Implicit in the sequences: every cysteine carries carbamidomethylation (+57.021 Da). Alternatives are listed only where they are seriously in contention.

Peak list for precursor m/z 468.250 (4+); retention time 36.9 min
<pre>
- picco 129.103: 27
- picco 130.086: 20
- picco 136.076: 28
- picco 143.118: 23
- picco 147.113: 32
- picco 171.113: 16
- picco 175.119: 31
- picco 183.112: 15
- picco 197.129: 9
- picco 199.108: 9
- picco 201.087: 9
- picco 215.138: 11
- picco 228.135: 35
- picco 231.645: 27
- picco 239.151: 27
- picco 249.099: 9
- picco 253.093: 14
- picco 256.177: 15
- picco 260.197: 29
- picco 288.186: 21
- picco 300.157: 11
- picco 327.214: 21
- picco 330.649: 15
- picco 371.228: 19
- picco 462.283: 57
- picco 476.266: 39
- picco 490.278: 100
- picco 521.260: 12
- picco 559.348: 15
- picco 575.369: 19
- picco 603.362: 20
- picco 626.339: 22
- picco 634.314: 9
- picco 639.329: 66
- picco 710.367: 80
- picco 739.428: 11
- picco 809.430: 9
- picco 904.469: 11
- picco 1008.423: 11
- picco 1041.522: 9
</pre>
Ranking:
1. VRAYLPEHDTEGLEIK | near certain, 99%
Chemical formula: C83H132N22O27; Theoretical neutral mass: 1868.9632 Da; Matched intensity: 50%; Backbone bonds with an ion: 9 of 15; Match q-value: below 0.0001; Measured neutral mass: 1868.971 Da; Order taken from the database: V1-R2, P6-E7, D9-E11, G12-E14
Labelled peaks:
  129.103 y1-H2O+
  130.086 y1-NH3+
  136.076 imm. Y
  147.113 y1+
  239.151 b2-NH3+
  256.177 b2+
  260.197 y2+
  300.157 int. EGL
  327.214 b3+
  371.228 y3-H2O+
  462.283 a4+
  490.278 b4+
  521.260 y9++
  559.348 y5+
  575.369 a5+
  603.362 b5+
  634.314 y11++
  904.469 y8+
  1041.522 y9+

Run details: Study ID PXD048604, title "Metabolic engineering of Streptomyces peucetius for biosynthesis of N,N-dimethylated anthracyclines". Species: Streptomyces peucetius subsp. caesius. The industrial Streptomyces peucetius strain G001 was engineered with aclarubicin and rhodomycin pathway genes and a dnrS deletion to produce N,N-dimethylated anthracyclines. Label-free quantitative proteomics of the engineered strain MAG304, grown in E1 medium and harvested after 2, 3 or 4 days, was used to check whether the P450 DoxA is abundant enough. Proteins were subjected to digestion with trypsin. Fragment spectra were generated by HCD and measured on Q Exactive HF.